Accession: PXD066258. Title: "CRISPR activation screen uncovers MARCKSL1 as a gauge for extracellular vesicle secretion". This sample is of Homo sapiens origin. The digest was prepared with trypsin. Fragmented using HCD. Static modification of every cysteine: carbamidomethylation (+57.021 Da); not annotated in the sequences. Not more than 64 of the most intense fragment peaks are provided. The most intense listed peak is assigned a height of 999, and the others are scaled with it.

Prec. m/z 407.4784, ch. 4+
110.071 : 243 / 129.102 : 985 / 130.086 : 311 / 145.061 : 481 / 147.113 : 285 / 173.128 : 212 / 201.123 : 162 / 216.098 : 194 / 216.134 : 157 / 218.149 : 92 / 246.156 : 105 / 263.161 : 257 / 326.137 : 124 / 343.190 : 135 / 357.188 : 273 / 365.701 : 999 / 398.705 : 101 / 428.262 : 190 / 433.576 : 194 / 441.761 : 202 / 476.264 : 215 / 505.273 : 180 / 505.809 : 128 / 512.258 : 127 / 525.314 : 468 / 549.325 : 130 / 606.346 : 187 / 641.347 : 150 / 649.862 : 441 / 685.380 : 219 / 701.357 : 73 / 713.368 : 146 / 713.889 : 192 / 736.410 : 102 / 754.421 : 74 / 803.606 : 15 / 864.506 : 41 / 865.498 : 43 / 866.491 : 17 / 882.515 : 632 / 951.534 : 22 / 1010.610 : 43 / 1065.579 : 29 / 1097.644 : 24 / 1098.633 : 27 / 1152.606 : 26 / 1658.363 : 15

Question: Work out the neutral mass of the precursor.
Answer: Using (m/z − 1.00728) × 4, the mass is 1625.884 Da.

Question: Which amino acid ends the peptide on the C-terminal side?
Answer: It is lysine (K).

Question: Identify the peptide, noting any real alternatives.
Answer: ISGASNSKPNRPSLAK - very strong, 99%

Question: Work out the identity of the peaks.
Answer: y1-H2O = 129.102, y1-NH3 = 130.086, SG internal = 145.061, y1 = 147.113, a2 = 173.128, b2 = 201.123, SGA internal = 216.098, SK internal = 216.134, y2 = 218.149, y12+++ = 433.576, y8++ = 441.761, y14+++ = 476.264, y15+++ = 505.273, y9++ = 505.809, y10++ = 549.325, y11++ = 606.346, y12-NH3++ = 641.347, y12++ = 649.862, y13++ = 685.380, y14++ = 713.889, y8-H2O = 864.506, y8 = 882.515, y9 = 1010.610, y10 = 1097.644

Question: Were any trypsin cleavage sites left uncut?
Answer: No missed cleavages.

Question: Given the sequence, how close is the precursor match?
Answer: The mass error is -0.3 ppm, as the calculated m/z is 407.4785.